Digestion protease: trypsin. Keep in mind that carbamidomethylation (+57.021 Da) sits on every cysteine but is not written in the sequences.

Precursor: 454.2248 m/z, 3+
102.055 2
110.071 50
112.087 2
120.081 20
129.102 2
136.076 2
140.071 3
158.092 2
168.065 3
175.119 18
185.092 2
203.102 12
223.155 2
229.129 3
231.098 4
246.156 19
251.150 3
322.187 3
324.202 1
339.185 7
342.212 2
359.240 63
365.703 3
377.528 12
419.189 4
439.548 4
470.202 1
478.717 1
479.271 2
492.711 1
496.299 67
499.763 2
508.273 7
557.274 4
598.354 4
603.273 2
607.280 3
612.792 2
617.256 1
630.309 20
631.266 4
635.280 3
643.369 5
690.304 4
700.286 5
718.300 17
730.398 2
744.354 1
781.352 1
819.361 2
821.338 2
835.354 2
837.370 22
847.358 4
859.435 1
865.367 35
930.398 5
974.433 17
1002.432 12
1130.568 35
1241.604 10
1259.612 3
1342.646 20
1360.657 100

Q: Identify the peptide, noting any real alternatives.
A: TEDRESFHLAR (99%)

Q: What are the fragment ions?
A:
y1	175.119
y2	246.156
y3	359.240
y4	496.299
y5	643.369
y5++	322.187
y6	730.398
y6++	365.703
y7	859.435
y8++	508.273
y8+++	339.185
y9	1130.568
y9+++	377.528
y10	1259.612
y10++	630.309
b2	231.098
b5	631.266
b6	718.300
b7	865.367
b8	1002.432
y1-NH3	158.092
y2-NH3	229.129
y3-NH3	342.212
y4-NH3	479.271
y8-NH3++	499.763
y9-NH3++	557.274
y10-H2O	1241.604
b6-H2O	700.286
b7-H2O	847.358
b8-H2O++	492.711
a2	203.102
a5	603.273
a6	690.304
a7	837.370
a8	974.433
p	1360.657
int(HL-CO)	223.155
int(HL)	251.150
Imm-E	102.055
Imm-H	110.071
Imm-R-NH3	112.087
Imm-F	120.081